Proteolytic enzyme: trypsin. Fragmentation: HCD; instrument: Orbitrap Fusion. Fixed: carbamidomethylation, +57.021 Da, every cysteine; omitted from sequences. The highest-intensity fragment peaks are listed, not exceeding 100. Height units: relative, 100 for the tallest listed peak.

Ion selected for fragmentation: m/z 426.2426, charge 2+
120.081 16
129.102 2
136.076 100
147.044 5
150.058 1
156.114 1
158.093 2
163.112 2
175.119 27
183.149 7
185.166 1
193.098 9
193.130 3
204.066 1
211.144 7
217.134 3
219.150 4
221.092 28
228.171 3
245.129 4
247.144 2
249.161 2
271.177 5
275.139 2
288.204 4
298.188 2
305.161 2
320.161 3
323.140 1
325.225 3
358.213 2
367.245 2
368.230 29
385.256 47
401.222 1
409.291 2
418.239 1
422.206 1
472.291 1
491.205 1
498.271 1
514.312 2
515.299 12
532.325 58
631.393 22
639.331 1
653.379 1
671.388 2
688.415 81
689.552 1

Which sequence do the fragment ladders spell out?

Converting the precursor at m/z 426.2426 (2+) to neutral mass gives 850.471 Da.

y-ion ladder, read starting at the C-terminus, from H2O plus a proton (19.018):
y1 175.119: +156.101 = R
y2 288.204: +113.085 = L/I
y3 385.256: +97.052 = P
y4 532.325: +147.069 = F
y5 631.393: +99.068 = V
y6 688.415: +57.022 = G
Beyond the last y ion, up to the whole peptide (MH+): 163.06 = Y

b-ion ladder, read starting at the N-terminus, from a single proton (1.007):
b2 221.092: +220.085 = a gap, perhaps G + Y
b3 320.161: +99.069 = V

The peptide that matches is YGVFPLR, with a calculated mass of 850.470 Da. The ladders do not distinguish L from I.

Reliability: 0.99
Labelled peaks: y1 (175.119), y2 (288.204), y3 (385.256), y4 (532.325), y5 (631.393), y6 (688.415), b2 (221.092), b3 (320.161), y1-NH3 (158.093), y2-NH3 (271.177), y3-H2O (367.245), y3-NH3 (368.230), y4-H2O (514.312), y4-NH3 (515.299), y6-NH3 (671.388), a2 (193.098), internal PL-CO (183.149), internal PL (211.144), internal FP-CO (217.134), internal VF-CO (219.150), internal FP (245.129), internal VF (247.144), internal FPL (358.213), internal GVFP (401.222), imm. F (120.081), imm. Y (136.076)